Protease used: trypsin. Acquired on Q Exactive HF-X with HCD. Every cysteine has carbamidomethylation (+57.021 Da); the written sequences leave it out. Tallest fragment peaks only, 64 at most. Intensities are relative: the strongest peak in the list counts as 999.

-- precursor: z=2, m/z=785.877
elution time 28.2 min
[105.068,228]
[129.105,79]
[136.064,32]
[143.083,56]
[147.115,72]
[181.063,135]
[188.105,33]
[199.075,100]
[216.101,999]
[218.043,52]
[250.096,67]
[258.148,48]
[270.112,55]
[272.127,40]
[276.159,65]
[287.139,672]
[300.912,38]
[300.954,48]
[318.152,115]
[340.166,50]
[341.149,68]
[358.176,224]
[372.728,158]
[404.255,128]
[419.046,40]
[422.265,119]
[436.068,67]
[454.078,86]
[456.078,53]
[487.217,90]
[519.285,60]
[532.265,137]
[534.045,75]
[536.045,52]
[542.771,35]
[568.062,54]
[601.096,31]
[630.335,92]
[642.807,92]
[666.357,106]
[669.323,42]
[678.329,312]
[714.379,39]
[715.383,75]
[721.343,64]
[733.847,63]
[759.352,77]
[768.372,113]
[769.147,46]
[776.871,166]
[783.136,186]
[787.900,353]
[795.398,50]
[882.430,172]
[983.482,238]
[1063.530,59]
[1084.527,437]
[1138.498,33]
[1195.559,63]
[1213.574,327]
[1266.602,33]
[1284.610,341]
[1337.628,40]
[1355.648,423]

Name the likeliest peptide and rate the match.
SQAAETTSEFDKEK - 99%

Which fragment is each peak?
mz,ion
129.105,y(1)-18
143.083,internal AA
147.115,y(1)
188.105,a(2)
199.075,b(2)-17
216.101,b(2)
258.148,y(2)-18
270.112,b(3)-17
272.127,internal AAE
276.159,y(2)
287.139,b(3)
340.166,b(4)-18
341.149,b(4)-17
358.176,b(4)
404.255,y(3)
487.217,b(5)
519.285,y(4)
542.771,y(9)^2
642.807,y(11)^2
666.357,y(5)
669.323,y(12)-18^2
678.329,y(12)^2
733.847,y(13)-17^2
776.871,precursor-18^2
795.398,y(6)
882.430,y(7)
983.482,y(8)
1084.527,y(9)
1195.559,y(10)-18
1213.574,y(10)
1266.602,y(11)-18
1284.610,y(11)
1337.628,y(12)-18
1355.648,y(12)

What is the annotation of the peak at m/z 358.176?
m/z 358.176 is labelled b(4), which refers to the first 4 residues (SQAA), charge 1+.